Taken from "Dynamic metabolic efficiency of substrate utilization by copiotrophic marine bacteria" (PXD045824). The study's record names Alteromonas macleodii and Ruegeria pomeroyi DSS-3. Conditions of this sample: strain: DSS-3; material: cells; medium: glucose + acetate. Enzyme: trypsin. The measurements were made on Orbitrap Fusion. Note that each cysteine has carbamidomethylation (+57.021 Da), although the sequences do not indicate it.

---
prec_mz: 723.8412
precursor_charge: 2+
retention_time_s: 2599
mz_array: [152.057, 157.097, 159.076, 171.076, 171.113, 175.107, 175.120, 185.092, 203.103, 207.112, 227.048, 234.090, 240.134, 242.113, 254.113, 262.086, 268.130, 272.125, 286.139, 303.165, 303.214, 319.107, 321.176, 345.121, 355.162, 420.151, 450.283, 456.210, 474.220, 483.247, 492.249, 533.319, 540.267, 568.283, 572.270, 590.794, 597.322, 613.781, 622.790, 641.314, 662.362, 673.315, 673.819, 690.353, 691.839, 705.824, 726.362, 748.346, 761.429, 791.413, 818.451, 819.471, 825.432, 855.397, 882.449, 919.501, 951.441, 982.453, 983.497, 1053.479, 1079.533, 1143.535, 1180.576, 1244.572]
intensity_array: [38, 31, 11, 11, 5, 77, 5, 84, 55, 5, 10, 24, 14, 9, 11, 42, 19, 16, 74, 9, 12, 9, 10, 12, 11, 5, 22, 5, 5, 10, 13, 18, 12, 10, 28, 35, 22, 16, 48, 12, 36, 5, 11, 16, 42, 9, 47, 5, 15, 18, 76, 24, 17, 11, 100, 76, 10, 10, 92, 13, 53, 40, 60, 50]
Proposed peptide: TTTCTGVEM[+15.9949]FRK - secure
Elemental formula: C59H99N17O21S2
Intensity explained: 80%
Bonds covered: 10 of 11
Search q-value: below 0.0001
Protein's organism: Ruegeria pomeroyi
Assigned peaks:
| m/z | ion |
|---|---|
| 303.21 | y2 |
| 450.28 | y3 |
| 597.32 | y4 |
| 726.36 | y5 |
| 825.43 | y6 |
| 882.45 | y7 |
| 983.50 | y8 |
| 492.25 | y8²⁺ |
| 1143.54 | y9 |
| 572.27 | y9²⁺ |
| 1244.57 | y10 |
| 622.79 | y10²⁺ |
| 673.32 | y11²⁺ |
| 203.10 | b2 |
| 533.32 | y4-CH4SO |
| 662.36 | y5-CH4SO |
| 761.43 | y6-CH4SO |
| 818.45 | y7-CH4SO |
| 919.50 | y8-CH4SO |
| 483.25 | y8-H2O²⁺ |
| 1079.53 | y9-CH4SO |
| 540.27 | y9-CH4SO²⁺ |
| 1180.58 | y10-CH4SO |
| 590.79 | y10-CH4SO²⁺ |
| 613.78 | y10-H2O²⁺ |
| 641.31 | y11-CH4SO²⁺ |
| 185.09 | b2-H2O |
| 286.14 | b3-H2O |
| 175.11 | a2 |
| 691.84 | precursor-CH4SO²⁺ |
| 157.10 | GV internal |
| 159.08 | TG internal |
| 234.09 | TC-CO internal |
| 262.09 | TC internal |
| 319.11 | CTG internal |